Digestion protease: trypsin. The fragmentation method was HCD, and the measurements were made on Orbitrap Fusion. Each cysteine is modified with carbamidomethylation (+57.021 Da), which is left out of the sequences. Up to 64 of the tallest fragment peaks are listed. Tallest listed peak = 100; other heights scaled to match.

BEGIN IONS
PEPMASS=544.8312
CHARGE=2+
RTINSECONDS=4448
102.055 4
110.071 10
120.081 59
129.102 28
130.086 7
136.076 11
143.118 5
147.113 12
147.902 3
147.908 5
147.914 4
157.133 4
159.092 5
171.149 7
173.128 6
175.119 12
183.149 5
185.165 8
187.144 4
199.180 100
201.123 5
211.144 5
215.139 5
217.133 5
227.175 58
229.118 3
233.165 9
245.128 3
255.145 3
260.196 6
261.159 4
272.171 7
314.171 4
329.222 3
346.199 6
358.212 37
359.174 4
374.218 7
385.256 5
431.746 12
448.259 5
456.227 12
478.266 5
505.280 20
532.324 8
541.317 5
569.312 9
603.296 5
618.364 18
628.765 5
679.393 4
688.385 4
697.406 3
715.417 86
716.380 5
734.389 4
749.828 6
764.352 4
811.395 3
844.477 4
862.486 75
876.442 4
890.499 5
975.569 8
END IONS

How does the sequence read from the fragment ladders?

Taking the precursor at m/z 544.8312 with its charge of 2+, we get a neutral mass of 1087.648 Da.

Starting from water plus a proton (19.018), the y series reads from the C-terminus:
y1 147.113: +128.095 = K
y2 260.196: +113.083 = L/I
y4 448.259: +188.063 = possibly G + M, or S + T (order not shown)
y5 505.280: +57.021 = G
y6 618.364: +113.084 = L/I
y7 715.417: +97.053 = P
y8 862.486: +147.069 = F
y9 975.569: +113.083 = L/I
MH+ - last y ion: 113.09 = L/I

Partial sequence: LLFPLG{188.063}LK. Each L may be isoleucine.

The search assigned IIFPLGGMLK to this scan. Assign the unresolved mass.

GM weighs 188.062, for the gap of 188.063.
Its calculated mass is 1087.646 Da, and the precursor gives 1087.648.

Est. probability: 0.99
Peaks accounted for: a2 = 199.180, y7 = 715.417, y8 = 862.486, immonium F = 120.081, b2 = 227.175, y7^2 = 358.212, y1-H2O = 129.102, y5 = 505.280, y6 = 618.364, y1 = 147.113, y8^2 = 431.746, int PLGGM = 456.227, int PLGGML = 569.312, int IF-CO = 233.165, y9 = 975.569, y1-NH3 = 130.086, y2 = 260.196, y4 = 448.259, int FP-CO = 217.133, int PL = 211.144, int PL-CO = 183.149, int LGGM = 359.174, int IF = 261.159, int FP = 245.128